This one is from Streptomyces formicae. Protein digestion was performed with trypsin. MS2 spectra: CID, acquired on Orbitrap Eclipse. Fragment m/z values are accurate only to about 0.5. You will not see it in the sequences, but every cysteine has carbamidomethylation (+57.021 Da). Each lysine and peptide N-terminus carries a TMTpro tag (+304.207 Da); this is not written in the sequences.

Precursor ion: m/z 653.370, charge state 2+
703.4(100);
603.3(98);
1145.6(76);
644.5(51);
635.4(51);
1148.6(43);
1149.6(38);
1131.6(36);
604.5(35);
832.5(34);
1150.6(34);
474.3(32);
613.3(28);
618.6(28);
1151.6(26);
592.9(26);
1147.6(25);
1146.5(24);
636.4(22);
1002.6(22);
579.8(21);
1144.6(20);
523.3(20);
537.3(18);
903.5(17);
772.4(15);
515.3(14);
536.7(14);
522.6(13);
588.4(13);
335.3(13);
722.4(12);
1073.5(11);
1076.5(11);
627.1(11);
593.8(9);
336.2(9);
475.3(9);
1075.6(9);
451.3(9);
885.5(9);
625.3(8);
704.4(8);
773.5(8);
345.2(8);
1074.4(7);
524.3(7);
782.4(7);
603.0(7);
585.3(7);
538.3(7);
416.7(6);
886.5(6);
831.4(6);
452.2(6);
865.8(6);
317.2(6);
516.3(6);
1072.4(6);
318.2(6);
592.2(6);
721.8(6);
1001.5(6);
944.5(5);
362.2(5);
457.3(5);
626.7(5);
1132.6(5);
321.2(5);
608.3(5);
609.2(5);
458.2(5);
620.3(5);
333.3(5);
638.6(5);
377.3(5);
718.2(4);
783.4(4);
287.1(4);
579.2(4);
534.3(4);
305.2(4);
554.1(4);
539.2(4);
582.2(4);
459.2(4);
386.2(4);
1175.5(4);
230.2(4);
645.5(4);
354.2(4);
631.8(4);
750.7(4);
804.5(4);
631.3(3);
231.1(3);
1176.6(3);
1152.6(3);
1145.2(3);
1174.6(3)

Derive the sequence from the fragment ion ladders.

The neutral mass of the precursor (m/z 653.370, 2+) is 1304.725 Da.

y ions: C-terminus first, starting mass water plus a proton (19.018):
y 474.3: +455.3 = a gap of unknown composition
y 603.3: +129.0 = E
y 718.2: +114.9 = D
y 831.4: +113.2 = L/I
y 944.5: +113.1 = L/I
Remaining mass between the last y ion and MH+: 361.2 = G with the terminal +304.21

b ladder, starting at 1.007 for a proton, read from the N-terminus:
b1 362.2: +361.2 = G with the terminal +304.21
b2 475.3: +113.1 = L/I
b3 588.4: +113.1 = L/I
b4 703.4: +115.0 = D
b5 832.5: +129.1 = E
b6 903.5: +71.0 = A
b7 1002.6: +99.1 = V
b8 1131.6: +129.0 = E
MH+ less water exceeds the last b ion by 156.1, corresponding to R

The match is the peptide GLLDEAVER. Its calculated mass is 1304.726 Da. The ladders do not distinguish L from I.

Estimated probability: 0.99
Fragment assignments: 287.1 (y_2-NH3+), 362.2 (b_1+), 386.2 (y_3-NH3+), 474.3 (y_4+), 475.3 (b_2+), 585.3 (y_5-H2O+), 588.4 (b_3+), 603.3 (y_5+), 604.5 (y_5+ isotope), 644.5 (precursor-H2O++), 703.4 (b_4+), 704.4 (b_4+ isotope), 718.2 (y_6+), 804.5 (a_5+), 831.4 (y_7+), 832.5 (b_5+), 885.5 (b_6-H2O+), 886.5 (b_6-H2O+ isotope), 903.5 (b_6+), 944.5 (y_8+), 1002.6 (b_7+), 1131.6 (b_8+), 1132.6 (b_8+ isotope)